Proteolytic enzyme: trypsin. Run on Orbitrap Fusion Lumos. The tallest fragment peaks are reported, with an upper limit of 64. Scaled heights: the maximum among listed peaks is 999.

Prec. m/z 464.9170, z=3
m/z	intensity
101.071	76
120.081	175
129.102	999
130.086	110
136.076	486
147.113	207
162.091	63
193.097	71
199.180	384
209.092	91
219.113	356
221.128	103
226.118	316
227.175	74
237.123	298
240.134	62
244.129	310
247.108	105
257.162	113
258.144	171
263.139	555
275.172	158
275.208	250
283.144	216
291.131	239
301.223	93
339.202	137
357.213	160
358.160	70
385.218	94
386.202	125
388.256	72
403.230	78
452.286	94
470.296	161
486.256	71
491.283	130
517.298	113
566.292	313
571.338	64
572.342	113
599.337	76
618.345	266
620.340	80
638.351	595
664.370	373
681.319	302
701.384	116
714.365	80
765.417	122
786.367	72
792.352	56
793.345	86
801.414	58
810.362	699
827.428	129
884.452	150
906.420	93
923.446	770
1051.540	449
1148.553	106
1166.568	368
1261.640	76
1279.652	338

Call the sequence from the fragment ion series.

The neutral mass is 1391.729 Da for the 3+ precursor at m/z 464.9170.

Take water plus a proton (19.018) as the start and read the y series from the C-terminus:
y1 147.113: +128.095 = K
y2 275.172: +128.059 = Q
y3 403.230: +128.058 = Q
y4 566.292: +163.062 = Y
y5 681.319: +115.027 = D
y6 810.362: +129.043 = E
y7 923.446: +113.084 = L/I
y8 1051.540: +128.094 = K
y9 1166.568: +115.028 = D
y10 1279.652: +113.084 = L/I
MH+ minus the last y ion: 113.08 = L/I

Reading from the N-terminal end, the b series starts at a proton (1.007):
b2 227.175: +226.168 = maybe L/I + L/I
b4 470.296: +243.121 = possibly D + K, or R + S

This spectrum was matched to ILDKLEDYQQK, which has a computed mass of 1391.730 Da. These steps cannot tell L from I.

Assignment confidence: confident
Assignments: 101.071 imm. Q, 129.102 y1-H2O, 130.086 y1-NH3, 136.076 imm. Y, 147.113 y1, 199.180 a2, 227.175 b2, 244.129 int. DK, 257.162 y2-H2O, 258.144 y2-NH3, 275.172 y2, 357.213 int. LDK, 358.160 int. LED, 385.218 y3-H2O, 386.202 y3-NH3, 403.230 y3, 452.286 b4-H2O, 470.296 b4, 486.256 int. DKLE, 566.292 y4, 681.319 y5, 792.352 y6-H2O, 810.362 y6, 906.420 y7-NH3, 923.446 y7, 1051.540 y8, 1148.553 y9-H2O, 1166.568 y9, 1261.640 y10-H2O, 1279.652 y10